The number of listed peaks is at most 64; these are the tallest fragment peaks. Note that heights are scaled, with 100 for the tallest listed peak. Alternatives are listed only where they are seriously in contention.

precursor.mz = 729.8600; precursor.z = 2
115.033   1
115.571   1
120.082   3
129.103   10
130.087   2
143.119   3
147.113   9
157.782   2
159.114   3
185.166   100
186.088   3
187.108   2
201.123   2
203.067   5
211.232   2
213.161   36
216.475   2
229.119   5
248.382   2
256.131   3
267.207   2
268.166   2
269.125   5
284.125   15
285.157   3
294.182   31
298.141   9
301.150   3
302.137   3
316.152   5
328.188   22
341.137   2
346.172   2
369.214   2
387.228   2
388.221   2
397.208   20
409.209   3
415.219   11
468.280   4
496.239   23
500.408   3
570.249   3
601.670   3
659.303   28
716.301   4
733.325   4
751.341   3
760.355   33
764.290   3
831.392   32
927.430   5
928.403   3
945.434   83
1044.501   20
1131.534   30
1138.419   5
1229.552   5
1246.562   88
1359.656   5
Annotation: imm F 120.082 | y1-H2O 129.103 | y1-NH3 130.087 | y1 147.113 | internal-SV-CO 159.114 | a2 185.166 | internal-NA 186.088 | internal-SV 187.108 | internal-LD-CO 201.123 | internal-DS 203.067 | b2 213.161 | internal-LD 229.119 | internal-DSV-H2O 284.125 | internal-VNA 285.157 | y2 294.182 | internal-LDS-H2O 298.141 | internal-SVN 301.150 | internal-DSV 302.137 | internal-LDS 316.152 | b3 328.188 | a4 387.228 | b4-H2O 397.208 | y3 409.209 | b4 415.219 | y4 496.239 | y5 659.303 | y6 760.355 | y7 831.392 | y8-H2O 927.430 | y8-NH3 928.403 | y8 945.434 | y9 1044.501 | y10 1131.534 | y11 1246.562 | y12 1359.656
Candidate sequences: {"VLDSVNATYSDFK": "99%"}
Formula: C65H99N15O23; Calculated monoisotopic mass: 1457.7038 Da; Explained intensity: 90%; Protein: Cell division cycle protein 20 homolog B (CDC20B, Q86Y33); Protein positions: 43-55; Observed mass: 1457.705 Da; Order taken from the database: none

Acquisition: The sample is from Homo sapiens. The spectra were recorded with HCD fragmentation.